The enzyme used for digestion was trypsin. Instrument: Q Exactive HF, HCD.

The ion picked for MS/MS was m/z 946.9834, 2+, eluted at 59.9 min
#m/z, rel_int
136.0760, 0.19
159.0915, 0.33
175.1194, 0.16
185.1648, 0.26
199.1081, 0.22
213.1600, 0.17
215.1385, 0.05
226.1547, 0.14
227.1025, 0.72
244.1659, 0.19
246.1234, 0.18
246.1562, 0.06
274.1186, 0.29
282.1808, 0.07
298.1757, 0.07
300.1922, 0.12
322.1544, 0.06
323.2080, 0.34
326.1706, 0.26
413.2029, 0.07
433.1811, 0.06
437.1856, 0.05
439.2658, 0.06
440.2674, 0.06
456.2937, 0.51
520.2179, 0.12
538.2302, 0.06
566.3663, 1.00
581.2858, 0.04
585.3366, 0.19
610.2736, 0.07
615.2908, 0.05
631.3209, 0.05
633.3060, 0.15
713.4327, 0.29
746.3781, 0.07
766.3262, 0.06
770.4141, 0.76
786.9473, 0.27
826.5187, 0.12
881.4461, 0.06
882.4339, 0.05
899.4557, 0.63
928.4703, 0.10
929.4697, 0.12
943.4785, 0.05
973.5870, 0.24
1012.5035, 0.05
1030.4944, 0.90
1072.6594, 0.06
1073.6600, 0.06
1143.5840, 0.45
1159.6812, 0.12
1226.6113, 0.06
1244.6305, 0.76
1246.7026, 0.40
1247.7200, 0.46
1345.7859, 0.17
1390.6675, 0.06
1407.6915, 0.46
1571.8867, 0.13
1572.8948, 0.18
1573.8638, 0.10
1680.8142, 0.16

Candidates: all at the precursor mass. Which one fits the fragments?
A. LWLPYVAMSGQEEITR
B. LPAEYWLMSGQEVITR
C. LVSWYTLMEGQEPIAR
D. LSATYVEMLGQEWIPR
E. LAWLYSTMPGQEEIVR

LVSWYTLMEGQEPIAR, candidate C. Matched b and y ions stand at 1 for A, 2 for B, 13 for C, 1 for D and 1 for E.

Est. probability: 0.99
Assignments:
imm. Y 136.0760
imm. W 159.0915
y1 175.1194
a2 185.1648
EP-CO internal 199.1081
b2 213.1600
TL internal 215.1385
EP internal 227.1025
SW-CO internal 246.1234
y2 246.1562
SW internal 274.1186
b3-H2O 282.1808
b3 300.1922
SWY internal 437.1856
y4-NH3 439.2658
y4 456.2937
SWYT internal 538.2302
y5 585.3366
b5-H2O 631.3209
y7 770.4141
y8-H2O 881.4461
y8-NH3 882.4339
y8 899.4557
y9 1030.4944
y10 1143.5840
y11-H2O 1226.6113
y11 1244.6305
y12-NH3 1390.6675
y12 1407.6915
y14 1680.8142